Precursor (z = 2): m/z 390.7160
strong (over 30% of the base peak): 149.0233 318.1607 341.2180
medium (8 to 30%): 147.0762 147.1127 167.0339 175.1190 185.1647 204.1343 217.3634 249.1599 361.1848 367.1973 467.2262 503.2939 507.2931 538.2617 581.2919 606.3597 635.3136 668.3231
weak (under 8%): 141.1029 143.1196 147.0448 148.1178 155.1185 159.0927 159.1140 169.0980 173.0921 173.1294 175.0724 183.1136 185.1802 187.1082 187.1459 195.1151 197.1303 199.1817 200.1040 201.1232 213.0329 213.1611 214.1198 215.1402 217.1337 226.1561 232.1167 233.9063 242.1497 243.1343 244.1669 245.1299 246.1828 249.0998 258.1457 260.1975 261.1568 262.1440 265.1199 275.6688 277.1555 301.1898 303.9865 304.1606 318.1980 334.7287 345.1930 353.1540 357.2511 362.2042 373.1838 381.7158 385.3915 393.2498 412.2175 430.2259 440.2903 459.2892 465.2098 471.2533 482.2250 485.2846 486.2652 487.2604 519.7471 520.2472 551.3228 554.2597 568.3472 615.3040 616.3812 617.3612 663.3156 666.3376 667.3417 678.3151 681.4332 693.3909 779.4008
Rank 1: SSVNFVK (90%)
PTMs: none; Theoretical neutral mass: 779.4178 Da; Explained intensity: 11%; Bonds covered: 6 of 6; Source protein: Heat shock protein family A (Hsp70) member 12B (HSPA12B, A0A3Q1MFK9); Location: 433-439
Peak labels: 147.1127 -> y(1) | 147.0762 -> a(2) | 606.3597 -> y(5) | 507.2931 -> y(4) | 693.3909 -> y(6) | 246.1828 -> y(2) | 175.0724 -> b(2) | 393.2498 -> y(3) | 148.1178 -> y(1) M+1 | 381.7158 -> precursor-H2O²⁺
Probable co-eluting peptide: VIQVPPK, 2+, precursor 390.75. Ions: 213.1611 -> b(2) | 244.1669 -> y(2) | 341.2180 -> b(3) | 440.2903 -> b(4) | 568.3472 -> y(5) | 681.4332 -> y(6)

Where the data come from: The sample material stems from Bos taurus. The sample: material: testes parenchyma. Protease: trypsin. Fragmentation by HCD; spectra measured on Q Exactive.